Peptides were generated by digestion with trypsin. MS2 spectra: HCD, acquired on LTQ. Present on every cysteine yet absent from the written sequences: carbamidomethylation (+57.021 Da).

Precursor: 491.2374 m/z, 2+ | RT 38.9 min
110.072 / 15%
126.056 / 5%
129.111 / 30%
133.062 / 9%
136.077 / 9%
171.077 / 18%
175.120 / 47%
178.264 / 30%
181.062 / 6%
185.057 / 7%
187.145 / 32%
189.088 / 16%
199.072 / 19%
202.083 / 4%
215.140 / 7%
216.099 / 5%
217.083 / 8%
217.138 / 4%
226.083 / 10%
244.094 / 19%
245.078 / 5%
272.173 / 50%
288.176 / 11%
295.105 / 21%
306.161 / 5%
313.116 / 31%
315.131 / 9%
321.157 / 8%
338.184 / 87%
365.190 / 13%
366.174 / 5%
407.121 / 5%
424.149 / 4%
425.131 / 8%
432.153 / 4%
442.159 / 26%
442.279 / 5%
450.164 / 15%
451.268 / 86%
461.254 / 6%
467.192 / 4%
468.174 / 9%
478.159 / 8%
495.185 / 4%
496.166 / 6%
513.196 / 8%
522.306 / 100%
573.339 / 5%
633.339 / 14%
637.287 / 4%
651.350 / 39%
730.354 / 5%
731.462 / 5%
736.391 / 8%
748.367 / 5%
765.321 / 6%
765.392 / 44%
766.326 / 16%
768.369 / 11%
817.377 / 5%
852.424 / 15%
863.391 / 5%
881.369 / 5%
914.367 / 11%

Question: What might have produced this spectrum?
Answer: ESNEALYR, probability 99%

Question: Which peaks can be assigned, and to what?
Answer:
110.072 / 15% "unknown"
126.056 / 5% "unknown"
129.111 / 30% "unknown"
133.062 / 9% "unknown"
136.077 / 9% "imm Y"
171.077 / 18% "unknown"
175.120 / 47% "y1"
178.264 / 30% "unknown"
181.062 / 6% "unknown"
185.057 / 7% "unknown"
187.145 / 32% "unknown"
189.088 / 16% "a2"
199.072 / 19% "b2-H2O"
202.083 / 4% "int. SN"
215.140 / 7% "unknown"
216.099 / 5% "int. NE-CO"
217.083 / 8% "b2"
217.138 / 4% "unknown"
226.083 / 10% "int. NE-H2O"
244.094 / 19% "int. NE"
245.078 / 5% "unknown"
272.173 / 50% "unknown"
288.176 / 11% "unknown"
295.105 / 21% "unknown"
306.161 / 5% "unknown"
313.116 / 31% "b3-H2O"
315.131 / 9% "int. NEA"
321.157 / 8% "y2-NH3"
338.184 / 87% "y2"
365.190 / 13% "unknown"
366.174 / 5% "unknown"
407.121 / 5% "unknown"
424.149 / 4% "unknown"
425.131 / 8% "unknown"
432.153 / 4% "unknown"
442.159 / 26% "b4-H2O"
442.279 / 5% "unknown"
450.164 / 15% "unknown"
451.268 / 86% "y3"
461.254 / 6% "unknown"
467.192 / 4% "unknown"
468.174 / 9% "unknown"
478.159 / 8% "unknown"
495.185 / 4% "unknown"
496.166 / 6% "unknown"
513.196 / 8% "b5-H2O"
522.306 / 100% "y4"
573.339 / 5% "unknown"
633.339 / 14% "y5-H2O"
637.287 / 4% "unknown"
651.350 / 39% "y5"
730.354 / 5% "unknown"
731.462 / 5% "unknown"
736.391 / 8% "unknown"
748.367 / 5% "y6-NH3"
765.321 / 6% "unknown"
765.392 / 44% "y6"
766.326 / 16% "unknown"
768.369 / 11% "unknown"
817.377 / 5% "unknown"
852.424 / 15% "y7"
863.391 / 5% "unknown"
881.369 / 5% "unknown"
914.367 / 11% "unknown"

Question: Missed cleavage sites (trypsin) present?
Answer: The peptide contains none.